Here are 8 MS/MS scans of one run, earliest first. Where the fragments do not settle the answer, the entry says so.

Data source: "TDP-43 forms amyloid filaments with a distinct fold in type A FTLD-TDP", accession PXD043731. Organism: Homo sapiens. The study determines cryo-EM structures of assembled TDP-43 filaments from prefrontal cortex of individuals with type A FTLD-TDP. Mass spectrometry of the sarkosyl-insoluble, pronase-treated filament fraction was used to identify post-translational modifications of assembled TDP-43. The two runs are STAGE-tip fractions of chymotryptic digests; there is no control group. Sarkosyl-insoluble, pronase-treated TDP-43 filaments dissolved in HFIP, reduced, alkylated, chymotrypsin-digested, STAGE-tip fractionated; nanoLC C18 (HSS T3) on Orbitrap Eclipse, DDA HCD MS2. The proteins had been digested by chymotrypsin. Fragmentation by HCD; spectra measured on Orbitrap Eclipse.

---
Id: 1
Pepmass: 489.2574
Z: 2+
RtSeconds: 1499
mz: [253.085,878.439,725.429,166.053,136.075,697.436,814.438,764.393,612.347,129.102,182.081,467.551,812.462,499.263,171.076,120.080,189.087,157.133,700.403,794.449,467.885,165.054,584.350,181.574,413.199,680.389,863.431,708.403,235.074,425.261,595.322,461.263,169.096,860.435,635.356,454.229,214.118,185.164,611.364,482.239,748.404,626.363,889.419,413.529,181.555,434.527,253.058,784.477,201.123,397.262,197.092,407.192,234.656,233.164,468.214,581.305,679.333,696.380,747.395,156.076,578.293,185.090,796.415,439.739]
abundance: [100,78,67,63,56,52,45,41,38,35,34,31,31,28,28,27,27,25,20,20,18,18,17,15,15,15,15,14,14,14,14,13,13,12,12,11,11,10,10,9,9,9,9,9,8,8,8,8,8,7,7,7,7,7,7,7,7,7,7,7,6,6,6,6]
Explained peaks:
  166.05 y1
  189.09 y2-CH4SO
  197.09 b2-NH3
  201.12 int(IS)
  214.12 b2
  235.07 y2-H2O
  253.09 y2
  482.24 b4-NH3
  499.26 b4
  584.35 a5
  595.32 b5-NH3
  612.35 b5
  635.36 y5
  697.44 a6
  700.40 y6-CH4SO
  708.40 b6-NH3
  725.43 b6
  764.39 y6
  794.45 b7-H2O
  812.46 b7
  814.44 y7-CH4SO
  860.44 y7-H2O
  878.44 y7
Candidate: VNERLISM(ox)
Est. probability: 99%
PTMs: oxidation on M8
Explained intensity: 56%
Bonds covered: 7 of 7

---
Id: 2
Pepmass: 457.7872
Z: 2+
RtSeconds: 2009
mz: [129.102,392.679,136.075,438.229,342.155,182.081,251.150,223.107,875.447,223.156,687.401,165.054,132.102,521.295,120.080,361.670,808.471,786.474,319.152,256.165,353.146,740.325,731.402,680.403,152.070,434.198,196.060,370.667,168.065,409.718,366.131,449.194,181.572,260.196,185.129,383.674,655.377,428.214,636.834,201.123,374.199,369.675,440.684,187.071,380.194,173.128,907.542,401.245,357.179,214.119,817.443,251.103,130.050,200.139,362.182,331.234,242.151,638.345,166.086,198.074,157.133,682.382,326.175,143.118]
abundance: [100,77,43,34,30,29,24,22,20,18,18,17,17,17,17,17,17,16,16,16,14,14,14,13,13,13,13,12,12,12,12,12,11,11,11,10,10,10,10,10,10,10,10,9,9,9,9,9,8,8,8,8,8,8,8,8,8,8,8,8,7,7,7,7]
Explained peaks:
  132.10 y1
  260.20 y2
  331.23 y3
  638.35 b6-NH3
  655.38 b6
  687.40 y6
  786.47 y7
Candidate: KVDLQAKL
Est. probability: 90%
PTMs: none
Explained intensity: 9%
Bonds covered: 5 of 7
Protein: Keratin, type II cytoskeletal 1 (KRT1, P04264)

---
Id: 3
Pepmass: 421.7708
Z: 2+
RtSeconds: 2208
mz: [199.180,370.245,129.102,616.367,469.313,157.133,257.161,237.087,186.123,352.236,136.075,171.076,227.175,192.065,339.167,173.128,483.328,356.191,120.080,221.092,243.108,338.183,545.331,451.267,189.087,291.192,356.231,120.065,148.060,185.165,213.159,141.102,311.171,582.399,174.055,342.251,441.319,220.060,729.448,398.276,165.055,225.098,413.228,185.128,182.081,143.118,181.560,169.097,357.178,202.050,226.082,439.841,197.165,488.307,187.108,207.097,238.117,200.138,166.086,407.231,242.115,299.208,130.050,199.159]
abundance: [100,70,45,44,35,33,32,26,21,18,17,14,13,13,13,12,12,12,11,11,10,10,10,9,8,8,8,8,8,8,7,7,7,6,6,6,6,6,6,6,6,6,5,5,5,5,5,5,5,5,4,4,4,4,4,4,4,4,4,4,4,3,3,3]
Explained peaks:
  130.05 y1-H2O
  148.06 y1
  199.18 a2
  227.18 b2
  257.16 int(AGK)
  299.21 int(GKI)
  370.25 int(IAGK)
  398.28 int(GKIV)
  483.33 b5
  488.31 y4
  545.33 y5
  616.37 y6
  729.45 y7
Candidate: LIAGKIVE
Est. probability: 98%
PTMs: none
Explained intensity: 39%
Bonds covered: 6 of 7
Protein: Excitatory amino acid transporter 1 (SLC1A3, P43003)

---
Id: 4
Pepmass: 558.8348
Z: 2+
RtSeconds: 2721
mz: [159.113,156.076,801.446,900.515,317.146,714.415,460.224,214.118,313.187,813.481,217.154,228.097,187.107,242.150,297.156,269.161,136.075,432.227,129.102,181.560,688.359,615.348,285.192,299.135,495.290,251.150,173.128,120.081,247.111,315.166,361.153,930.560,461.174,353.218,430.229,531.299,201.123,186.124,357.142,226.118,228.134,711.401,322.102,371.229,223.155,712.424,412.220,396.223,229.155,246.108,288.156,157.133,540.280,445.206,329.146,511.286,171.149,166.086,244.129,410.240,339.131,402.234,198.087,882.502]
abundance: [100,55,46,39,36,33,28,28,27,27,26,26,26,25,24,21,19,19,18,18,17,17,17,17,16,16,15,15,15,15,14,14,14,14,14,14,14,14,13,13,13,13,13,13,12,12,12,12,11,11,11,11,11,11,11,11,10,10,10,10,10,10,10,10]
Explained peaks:
  159.11 a2
  187.11 b2
  217.15 y2
  288.16 b3
  371.23 y7-NH3++
  688.36 b7
  801.45 b8
  882.50 b9-H2O
  900.52 b9
  930.56 y9
Candidate: SVTANSKIVVV
Est. probability: 99%
PTMs: none
Explained intensity: 25%
Bonds covered: 5 of 10
Protein: L-lactate dehydrogenase B chain (LDHB, P07195)

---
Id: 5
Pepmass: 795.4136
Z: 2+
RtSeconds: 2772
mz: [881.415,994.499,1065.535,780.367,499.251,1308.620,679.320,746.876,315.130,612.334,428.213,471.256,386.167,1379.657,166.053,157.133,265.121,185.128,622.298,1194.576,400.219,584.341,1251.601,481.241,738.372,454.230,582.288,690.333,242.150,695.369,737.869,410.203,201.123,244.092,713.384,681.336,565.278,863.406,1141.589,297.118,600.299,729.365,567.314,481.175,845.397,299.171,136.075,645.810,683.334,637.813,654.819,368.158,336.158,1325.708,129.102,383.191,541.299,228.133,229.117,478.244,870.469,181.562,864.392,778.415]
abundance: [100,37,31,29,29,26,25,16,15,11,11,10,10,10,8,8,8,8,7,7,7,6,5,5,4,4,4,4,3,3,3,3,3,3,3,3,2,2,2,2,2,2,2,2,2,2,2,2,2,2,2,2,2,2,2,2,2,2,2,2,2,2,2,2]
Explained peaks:
  166.05 y1
  201.12 a2
  229.12 b2
  265.12 y2
  336.16 y3
  582.29 b6-H2O
  600.30 b6
  1141.59 b11
  1325.71 b13
Candidate: EVVQSGGKNIELAVM(ox)
Est. probability: 30%

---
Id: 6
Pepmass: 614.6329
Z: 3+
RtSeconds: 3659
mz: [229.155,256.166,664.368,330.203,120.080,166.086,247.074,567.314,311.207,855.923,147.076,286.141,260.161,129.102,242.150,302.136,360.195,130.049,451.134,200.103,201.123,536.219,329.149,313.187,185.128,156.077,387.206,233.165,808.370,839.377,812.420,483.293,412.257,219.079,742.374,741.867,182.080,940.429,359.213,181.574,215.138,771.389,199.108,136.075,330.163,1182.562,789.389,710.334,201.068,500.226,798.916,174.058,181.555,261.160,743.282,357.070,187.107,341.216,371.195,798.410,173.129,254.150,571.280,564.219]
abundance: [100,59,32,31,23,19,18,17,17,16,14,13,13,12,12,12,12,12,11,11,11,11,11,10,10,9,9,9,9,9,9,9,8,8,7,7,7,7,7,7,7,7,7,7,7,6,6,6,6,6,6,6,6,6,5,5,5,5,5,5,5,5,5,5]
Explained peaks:
  120.08 imm F
  166.09 y1
  219.08 a2
  247.07 b2
  710.33 y6
  741.87 y13++
  742.37 y13++ isotope
  798.41 y14++
  798.92 y14++ isotope
  839.38 y7
  855.92 y15++
  940.43 y8
Candidate: MDLTAKELTEEKESAF
Est. probability: 99%
PTMs: none
Explained intensity: 17%
Bonds covered: 7 of 15
Protein: Malate dehydrogenase, cytoplasmic (MDH1, P40925)

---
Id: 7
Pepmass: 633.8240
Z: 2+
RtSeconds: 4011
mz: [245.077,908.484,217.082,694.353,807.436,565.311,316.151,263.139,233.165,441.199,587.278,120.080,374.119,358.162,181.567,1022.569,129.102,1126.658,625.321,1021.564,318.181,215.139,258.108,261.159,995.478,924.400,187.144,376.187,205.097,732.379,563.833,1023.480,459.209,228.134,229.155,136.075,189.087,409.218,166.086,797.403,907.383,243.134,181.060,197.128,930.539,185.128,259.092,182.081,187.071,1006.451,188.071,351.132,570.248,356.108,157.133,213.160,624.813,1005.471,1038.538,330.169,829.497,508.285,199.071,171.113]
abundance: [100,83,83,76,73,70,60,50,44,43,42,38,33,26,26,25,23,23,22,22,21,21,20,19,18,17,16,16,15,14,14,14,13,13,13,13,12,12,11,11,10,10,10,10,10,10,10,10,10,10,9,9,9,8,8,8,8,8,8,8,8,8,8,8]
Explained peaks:
  136.08 imm Y
  171.11 int(VA)
  182.08 y1
  187.07 int(EG)
  187.14 int(LT-CO)
  197.13 int(LT-H2O)
  215.14 int(LT)
  217.08 a2
  228.13 int(GVA)
  243.13 int(EL)
  245.08 b2
  330.17 a3
  358.16 b3
  409.22 y3
  441.20 b4-H2O
  459.21 b4
  508.29 y4
  565.31 y5
  624.81 p-NH3++
  694.35 y6
  807.44 y7
  908.48 y8
  1021.56 y9
  1022.57 y9 isotope
Candidate: DELTLEGVARY selected as M+1
Est. probability: 99%
PTMs: none
Explained intensity: 51%
Bonds covered: 8 of 10
Protein: NAD-dependent protein deacetylase sirtuin-2 (SIRT2, Q8IXJ6)

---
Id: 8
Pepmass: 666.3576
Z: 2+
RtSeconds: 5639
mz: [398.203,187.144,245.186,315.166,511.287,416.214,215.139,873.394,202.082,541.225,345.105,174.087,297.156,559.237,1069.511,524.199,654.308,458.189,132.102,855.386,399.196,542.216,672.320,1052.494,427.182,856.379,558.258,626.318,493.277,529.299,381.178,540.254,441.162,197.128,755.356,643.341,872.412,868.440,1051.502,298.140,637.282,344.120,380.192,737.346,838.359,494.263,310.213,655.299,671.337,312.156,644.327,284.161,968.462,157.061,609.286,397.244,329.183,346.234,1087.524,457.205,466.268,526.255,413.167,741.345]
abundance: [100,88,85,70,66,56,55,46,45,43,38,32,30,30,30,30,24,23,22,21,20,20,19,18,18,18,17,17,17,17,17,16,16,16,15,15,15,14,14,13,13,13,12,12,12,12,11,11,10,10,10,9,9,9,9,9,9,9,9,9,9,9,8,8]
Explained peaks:
  132.10 y1
  174.09 a2
  187.14 int(LT-CO)
  197.13 int(LT-H2O)
  202.08 b2
  215.14 int(LT)
  245.19 y2
  297.16 b3-H2O
  298.14 b3-NH3
  315.17 b3
  329.18 int(TIN)
  345.11 int(NN(deam)D)
  346.23 y3
  398.20 b4-H2O
  416.21 b4
  458.19 int(INN(deam)D)
  511.29 b5-H2O
  529.30 b5
  626.32 b6-NH3
  643.34 b6
  741.35 b7-NH3
  855.39 b8-H2O
  873.39 b8
  968.46 b9-H2O
  1069.51 b10-H2O
  1087.52 b10
Candidate: NSLTINN(deam)DITLL
Est. probability: 65%
Not ruled out: NSLTIN(deam)NDITLL 30%
The site of the modification is ambiguous.
Protein: Chymotrypsinogen A (P00766)